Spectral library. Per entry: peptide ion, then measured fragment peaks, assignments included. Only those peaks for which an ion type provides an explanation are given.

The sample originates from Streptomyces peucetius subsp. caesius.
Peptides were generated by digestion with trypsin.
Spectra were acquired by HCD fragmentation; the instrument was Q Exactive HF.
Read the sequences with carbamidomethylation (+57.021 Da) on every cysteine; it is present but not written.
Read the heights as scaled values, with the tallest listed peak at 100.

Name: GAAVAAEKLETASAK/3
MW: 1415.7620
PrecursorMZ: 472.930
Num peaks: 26
101.071 58 a2
102.055 15 imm. E
115.087 20 internal-AA-CO
129.066 67 b2
129.102 100 y1-H2O
130.086 26 y1-NH3
143.082 24 internal-AA
143.118 62 internal-AV-CO
147.113 36 y1
155.082 42 internal-TA-H2O
171.113 38 internal-AV
173.092 15 internal-TA
200.103 63 b3
218.150 13 y2
242.149 15 internal-AAV
305.181 19 y3
424.249 15 y8++
477.266 16 y5
524.288 27 y10++
559.806 62 y11++
606.310 30 y6
609.340 14 y12++
644.854 14 y13++
719.395 59 y7
847.495 20 y8
976.530 16 y9
ID confidence: 99%

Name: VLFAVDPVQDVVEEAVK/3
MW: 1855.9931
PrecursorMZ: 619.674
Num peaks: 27
129.103 24 y1-H2O
130.086 15 y1-NH3
147.113 25 y1
169.135 25 internal-PV-CO
185.165 100 a2
191.117 24 internal-FA-CO
197.129 25 internal-PV
213.087 19 internal-DP
213.159 48 b2
219.114 37 internal-FA
229.118 19 internal-VE
244.093 16 internal-QD
259.092 17 internal-EE
312.156 25 internal-VDP
317.219 20 y3
343.163 22 internal-VQD
360.229 30 b3
403.271 16 a4
431.267 31 b4
433.208 33 internal-FAVD
440.218 31 internal-DPVQ
446.263 33 y4
575.306 16 y5
645.359 20 b6
674.372 58 y6
888.472 40 y8
999.505 26 y9-NH3
ID confidence: 99%

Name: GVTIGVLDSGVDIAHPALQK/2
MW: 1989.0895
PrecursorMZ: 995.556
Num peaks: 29
141.102 10 internal-PA-CO
157.097 16 b2
169.097 24 internal-PA
187.144 18 internal-TI-CO
215.140 12 internal-TI
240.134 55 b3-H2O
258.145 65 b3
270.181 14 internal-IGV
272.160 12 internal-TIG
282.181 28 internal-PAL
343.234 11 a4
353.218 42 b4-H2O
371.230 12 b4
388.255 10 y3
410.240 38 b5-H2O
428.250 19 b5
499.327 10 a6
509.308 24 b6-H2O
527.322 11 b6
556.346 100 y5
693.405 19 y6
764.442 15 y7
877.526 18 y8
992.557 21 y9
1148.640 24 y11
1235.671 37 y12
1350.703 49 y13
1463.784 49 y14
1619.882 35 y16
ID confidence: 99%